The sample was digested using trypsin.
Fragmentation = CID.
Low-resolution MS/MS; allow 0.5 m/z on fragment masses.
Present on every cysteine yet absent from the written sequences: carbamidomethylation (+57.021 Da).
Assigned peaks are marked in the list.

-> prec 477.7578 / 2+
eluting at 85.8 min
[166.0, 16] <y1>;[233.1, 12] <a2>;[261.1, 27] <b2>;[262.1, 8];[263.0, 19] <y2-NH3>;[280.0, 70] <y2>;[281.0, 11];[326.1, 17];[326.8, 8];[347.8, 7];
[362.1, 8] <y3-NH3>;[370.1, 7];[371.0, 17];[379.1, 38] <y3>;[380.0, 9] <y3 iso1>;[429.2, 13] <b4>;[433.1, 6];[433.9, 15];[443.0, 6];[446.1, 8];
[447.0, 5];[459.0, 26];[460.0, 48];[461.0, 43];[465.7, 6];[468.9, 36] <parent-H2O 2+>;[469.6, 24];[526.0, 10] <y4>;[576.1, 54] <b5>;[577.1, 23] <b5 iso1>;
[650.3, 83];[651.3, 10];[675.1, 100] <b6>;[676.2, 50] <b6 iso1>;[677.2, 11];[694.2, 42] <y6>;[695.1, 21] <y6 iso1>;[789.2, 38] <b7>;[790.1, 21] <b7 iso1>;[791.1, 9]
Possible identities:
1. IFPAFVNF (confidence 99%)
Elemental formula: C50H67N9O10
Precursor error: -0.0 ppm
Neutral mass: 953.501 Da
Peptide ends: one end was not made by the enzyme